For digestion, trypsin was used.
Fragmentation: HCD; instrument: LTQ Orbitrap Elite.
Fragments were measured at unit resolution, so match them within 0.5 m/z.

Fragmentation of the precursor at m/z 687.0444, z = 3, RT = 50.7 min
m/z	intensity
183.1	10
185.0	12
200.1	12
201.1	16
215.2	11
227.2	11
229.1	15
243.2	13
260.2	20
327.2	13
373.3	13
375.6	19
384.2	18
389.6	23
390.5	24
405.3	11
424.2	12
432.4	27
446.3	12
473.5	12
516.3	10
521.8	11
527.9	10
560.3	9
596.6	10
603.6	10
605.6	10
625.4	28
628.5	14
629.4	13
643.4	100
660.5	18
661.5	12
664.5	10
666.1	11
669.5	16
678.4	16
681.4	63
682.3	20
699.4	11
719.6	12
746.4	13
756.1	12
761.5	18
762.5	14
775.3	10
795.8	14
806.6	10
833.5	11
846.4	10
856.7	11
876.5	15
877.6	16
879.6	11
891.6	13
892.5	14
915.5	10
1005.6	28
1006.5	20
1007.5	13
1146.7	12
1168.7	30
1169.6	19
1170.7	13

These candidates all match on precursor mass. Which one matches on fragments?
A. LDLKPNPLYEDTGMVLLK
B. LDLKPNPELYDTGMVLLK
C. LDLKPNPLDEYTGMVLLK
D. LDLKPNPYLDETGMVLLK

Option A.

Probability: 0.99
Peak annotations:
a2: 201.1
b2: 229.1
y2-17: 243.2
y2: 260.2
y3: 373.3
b8^2: 446.3
b9^2: 527.9
y6-17 or y17-18^3: 643.4
y6: 660.5
y7: 761.5
y14^2: 795.8
y8: 876.5
b8 or b16-18^2: 891.6
y9: 1005.6
y9 13C: 1006.5
y10: 1168.7
y10 13C: 1169.6